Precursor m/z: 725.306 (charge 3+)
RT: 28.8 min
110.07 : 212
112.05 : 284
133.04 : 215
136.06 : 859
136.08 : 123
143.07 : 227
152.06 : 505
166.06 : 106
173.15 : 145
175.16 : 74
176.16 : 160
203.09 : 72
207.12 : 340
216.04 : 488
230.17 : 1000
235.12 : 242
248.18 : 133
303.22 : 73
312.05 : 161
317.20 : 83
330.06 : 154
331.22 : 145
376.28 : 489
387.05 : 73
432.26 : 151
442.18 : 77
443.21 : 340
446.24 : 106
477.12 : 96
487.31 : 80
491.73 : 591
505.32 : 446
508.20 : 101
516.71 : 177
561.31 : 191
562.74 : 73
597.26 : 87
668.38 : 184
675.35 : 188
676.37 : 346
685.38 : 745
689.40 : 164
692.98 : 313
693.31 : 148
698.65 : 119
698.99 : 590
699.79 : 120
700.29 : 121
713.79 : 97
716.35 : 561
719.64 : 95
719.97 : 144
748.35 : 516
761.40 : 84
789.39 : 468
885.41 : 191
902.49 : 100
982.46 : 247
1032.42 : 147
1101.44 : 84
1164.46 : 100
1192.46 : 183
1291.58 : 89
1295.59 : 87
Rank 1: (tmt)-TTENNY(ph)C(cam)PHY(ph)EK(tmt) (very strong, 99%)
Formula: C82[13C]8H136N20[15N]2O34P2S; Calculated mass: 2172.8994 Da; Matched intensity: 47%; Stretches of unproven order: none
Peak labels:
376.28	y1
505.32	y2
748.35	y3
885.41	y4
443.21	y4^2+
982.46	y5
491.73	y5^2+
331.22	b1
432.26	b2
561.31	b3
675.35	b4
789.39	b5
1032.42	b6
1192.46	b7
713.79	b9^2+
487.31	y2-H2O
562.74	y6-H2O^2+
303.22	a1
761.40	a5
1164.46	a7
719.64	prec-NH3^3+
110.07	Imm-H
133.04	Imm-C(cam)
136.08	Imm-Y
216.04	Imm-Y(ph)
230.17	intact tag
719.97	prec-NH3^3+ isotope

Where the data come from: Sample species: Homo sapiens. Conditions of this sample: strain: patient-derived xenograft line GBM84; material: glioblastoma xenograft tumour tissue; health: glioblastoma; method: TMT10plex labelling. The proteins underwent trypsin digestion. Ion dissociation was performed by HCD.